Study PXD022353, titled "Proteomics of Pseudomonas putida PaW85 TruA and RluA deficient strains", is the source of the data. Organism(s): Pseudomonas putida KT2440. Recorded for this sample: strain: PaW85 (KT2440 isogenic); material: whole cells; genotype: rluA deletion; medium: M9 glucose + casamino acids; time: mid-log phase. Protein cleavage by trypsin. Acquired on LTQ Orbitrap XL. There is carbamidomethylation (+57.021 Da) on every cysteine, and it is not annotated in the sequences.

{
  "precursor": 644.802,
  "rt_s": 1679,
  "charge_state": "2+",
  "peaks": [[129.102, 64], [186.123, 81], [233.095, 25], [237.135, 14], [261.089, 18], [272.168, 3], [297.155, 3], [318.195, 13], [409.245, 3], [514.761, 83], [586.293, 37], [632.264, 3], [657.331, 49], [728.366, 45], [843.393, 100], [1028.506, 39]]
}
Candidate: MEGKDAAGEQPR (0.99)
Modifications: none; Chemical formula: C51H85N17O20S; Protein: Outer membrane efflux protein (PP_1798, Q88LX9); Residues: 22-33; Species: Pseudomonas putida; Order taken from the database: M1-E2, G3-K4, G8-Q10, P11-R12
Explained peaks: 272.17 is y(2), 586.29 is y(5), 657.33 is y(6), 728.37 is y(7), 843.39 is y(8), 1028.51 is y(10), 514.76 is y(10)++, 261.09 is b(2), 632.26 is b(6), 233.10 is a(2), 186.12 is internal GK